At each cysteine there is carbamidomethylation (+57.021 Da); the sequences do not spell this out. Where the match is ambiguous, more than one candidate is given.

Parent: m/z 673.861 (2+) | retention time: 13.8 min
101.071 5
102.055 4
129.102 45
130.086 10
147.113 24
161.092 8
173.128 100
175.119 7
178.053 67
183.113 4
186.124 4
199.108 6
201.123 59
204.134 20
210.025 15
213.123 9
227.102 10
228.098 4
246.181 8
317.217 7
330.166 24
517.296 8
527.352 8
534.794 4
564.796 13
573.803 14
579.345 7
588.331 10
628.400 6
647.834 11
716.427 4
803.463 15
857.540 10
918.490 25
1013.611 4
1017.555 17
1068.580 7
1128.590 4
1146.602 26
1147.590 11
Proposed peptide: TVEVDSKAAEIGK - 0.99
Modifications: none
Share of listed intensity explained: 68%
Residues the ladder does not order: T1-V2, A9-E10
Peak labels: imm. E 102.055, y1-H2O 129.102, y1-NH3 130.086, y1 147.113, a2 173.128, b2-H2O 183.113, y2-H2O 186.124, b2 201.123, y2 204.134, y3 317.217, b3 330.166, y5 517.296, y11-H2O++ 564.796, y11++ 573.803, y6 588.331, y7 716.427, y8 803.463, y9 918.490, y10 1017.555, y11-H2O 1128.590, y11 1146.602

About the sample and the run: Organism of origin: Homo sapiens. Sample details: material: ejaculated spermatozoa. Digestion of the proteins employed trypsin. Fragmentation | HCD.